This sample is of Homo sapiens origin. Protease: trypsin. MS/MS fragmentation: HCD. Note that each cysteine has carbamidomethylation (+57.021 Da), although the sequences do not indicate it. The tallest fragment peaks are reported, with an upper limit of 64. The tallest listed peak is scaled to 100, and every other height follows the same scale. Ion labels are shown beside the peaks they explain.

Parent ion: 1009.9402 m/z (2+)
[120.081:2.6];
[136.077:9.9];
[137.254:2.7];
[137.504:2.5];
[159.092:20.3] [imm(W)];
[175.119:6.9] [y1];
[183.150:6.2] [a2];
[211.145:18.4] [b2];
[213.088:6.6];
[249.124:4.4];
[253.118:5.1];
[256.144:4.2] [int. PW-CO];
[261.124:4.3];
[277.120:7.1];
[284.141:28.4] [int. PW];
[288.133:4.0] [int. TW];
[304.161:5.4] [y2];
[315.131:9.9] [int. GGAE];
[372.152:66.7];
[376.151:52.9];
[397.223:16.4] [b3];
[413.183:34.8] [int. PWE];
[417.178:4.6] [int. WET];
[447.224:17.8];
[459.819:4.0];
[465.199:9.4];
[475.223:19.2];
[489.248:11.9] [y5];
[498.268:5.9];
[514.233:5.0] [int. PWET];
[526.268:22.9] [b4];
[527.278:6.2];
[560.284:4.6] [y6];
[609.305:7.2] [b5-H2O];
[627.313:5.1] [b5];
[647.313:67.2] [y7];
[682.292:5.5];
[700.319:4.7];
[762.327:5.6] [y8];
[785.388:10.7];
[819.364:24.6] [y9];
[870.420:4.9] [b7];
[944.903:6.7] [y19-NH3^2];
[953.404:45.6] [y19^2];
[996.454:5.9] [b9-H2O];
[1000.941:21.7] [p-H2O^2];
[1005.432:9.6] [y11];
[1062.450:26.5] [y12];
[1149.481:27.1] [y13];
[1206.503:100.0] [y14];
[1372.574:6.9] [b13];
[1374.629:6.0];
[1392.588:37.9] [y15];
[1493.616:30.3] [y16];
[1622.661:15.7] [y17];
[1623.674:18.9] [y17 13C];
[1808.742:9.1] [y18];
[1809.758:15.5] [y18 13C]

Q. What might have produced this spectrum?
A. LPWETWGSGGEGN[Deamidated]SAGGAER
Certainty: 90%

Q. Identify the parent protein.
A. DNA-binding protein RFX5 (RFX5, P48382), residues 498 to 517.

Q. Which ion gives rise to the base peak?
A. m/z 1206.503 = y14; the last 14 residues (GSGGEGNSAGGAER), charge 1+.